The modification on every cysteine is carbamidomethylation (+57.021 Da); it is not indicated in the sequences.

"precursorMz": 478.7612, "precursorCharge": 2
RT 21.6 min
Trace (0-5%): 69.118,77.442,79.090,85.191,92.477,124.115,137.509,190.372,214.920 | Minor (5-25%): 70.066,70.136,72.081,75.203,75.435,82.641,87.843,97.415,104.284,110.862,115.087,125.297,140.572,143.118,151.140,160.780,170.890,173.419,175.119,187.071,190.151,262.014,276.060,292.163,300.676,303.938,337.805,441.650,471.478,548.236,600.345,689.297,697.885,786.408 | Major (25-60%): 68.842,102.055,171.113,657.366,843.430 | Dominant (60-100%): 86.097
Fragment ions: y1 +R = 175.119, y5 = 600.345, y5^2+ = 300.676, y6 +G = 657.366, y7 +E = 786.408, y8 +G = 843.430, b2 +LG = 171.113, y5-17^2+ = 292.163, a2 = 143.118, int. GE = 187.071, P immonium = 70.066, L/I immonium = 86.097, E immonium = 102.055
Peptide: LGEGPQISR (confidence 0.99)
Error: -0.9 ppm
Bond coverage: 5 of 8
Order not shown by the fragments: P5-S8

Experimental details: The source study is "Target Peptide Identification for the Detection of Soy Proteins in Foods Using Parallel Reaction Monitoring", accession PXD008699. The sample was sourced from Glycine max. Sample conditions: material: seed (soy ingredient); extract: Tris-HCl urea DTT PVPP buffer, tryptic digest. Digestion: trypsin. Which instrument and fragmentation? Q Exactive and HCD.